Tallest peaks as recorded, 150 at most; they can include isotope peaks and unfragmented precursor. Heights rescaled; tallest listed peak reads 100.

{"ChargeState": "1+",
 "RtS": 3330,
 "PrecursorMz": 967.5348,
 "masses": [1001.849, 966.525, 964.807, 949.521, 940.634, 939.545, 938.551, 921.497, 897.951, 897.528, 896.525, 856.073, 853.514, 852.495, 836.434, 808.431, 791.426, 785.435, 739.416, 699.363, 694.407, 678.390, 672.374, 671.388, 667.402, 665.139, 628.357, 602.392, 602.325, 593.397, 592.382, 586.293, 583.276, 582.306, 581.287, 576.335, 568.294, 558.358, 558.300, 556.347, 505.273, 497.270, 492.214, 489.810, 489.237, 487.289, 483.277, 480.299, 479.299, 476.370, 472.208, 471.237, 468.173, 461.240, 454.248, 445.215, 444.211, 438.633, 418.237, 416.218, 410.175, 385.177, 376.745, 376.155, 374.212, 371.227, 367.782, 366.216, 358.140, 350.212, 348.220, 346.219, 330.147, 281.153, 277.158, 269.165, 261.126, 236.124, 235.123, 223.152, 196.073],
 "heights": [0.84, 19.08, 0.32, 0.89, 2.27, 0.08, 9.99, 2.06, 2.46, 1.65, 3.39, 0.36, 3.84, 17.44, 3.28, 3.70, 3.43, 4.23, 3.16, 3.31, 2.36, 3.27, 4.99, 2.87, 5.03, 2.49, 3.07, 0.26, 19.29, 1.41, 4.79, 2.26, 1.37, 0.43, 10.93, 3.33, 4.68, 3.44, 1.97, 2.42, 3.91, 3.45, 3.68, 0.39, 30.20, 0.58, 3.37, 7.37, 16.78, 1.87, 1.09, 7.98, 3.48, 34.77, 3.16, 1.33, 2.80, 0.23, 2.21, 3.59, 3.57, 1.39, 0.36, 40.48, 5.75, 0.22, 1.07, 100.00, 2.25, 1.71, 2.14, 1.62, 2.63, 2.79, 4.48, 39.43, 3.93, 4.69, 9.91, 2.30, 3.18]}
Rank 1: DPYLLPHI (prob. 0.99)
Modified residues: none; Calculated mass: 966.5175 Da; From protein: Serine/threonine-protein kinase tousled-like 2 (TLK2, Q86UE8); Position in protein: 738-745; Observed mass: 966.528 Da; Order taken from the database: P2-Y3
Matched peaks:
mz,ion
235.12,int(PH)
261.13,int(PY)
269.17,y_2
277.16,int(YL)
366.22,y_3
374.21,int(PYL)
376.16,b_3
461.24,a_4
471.24,b_4-H2O
479.30,y_4
480.30,y_4 iso1
487.29,int(PYLL)
489.24,b_4
592.38,y_5
602.33,b_5
671.39,a_6
699.36,b_6
808.43,a_7
836.43,b_7
852.50,y_7
949.52,precursor-H2O

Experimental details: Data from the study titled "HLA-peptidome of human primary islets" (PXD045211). Species: Homo sapiens. The study asks how interferon-alpha changes the HLA class I peptide repertoire presented by pancreatic beta cells, relevant to type 1 diabetes. This dataset holds the validation arm: HLA-I-bound peptides eluted from untreated primary human islet preparations from two non-diabetic donors, each injected twice. Conditions of this sample: material: pancreatic islets; clinical group: non-diabetic donor; treatment: none (untreated); extract: HLA class I-bound peptides (W6/32 immunoprecipitation). Protease treatment was omitted before the peptides were measured. What were the spectra measured on? timsTOF SCP.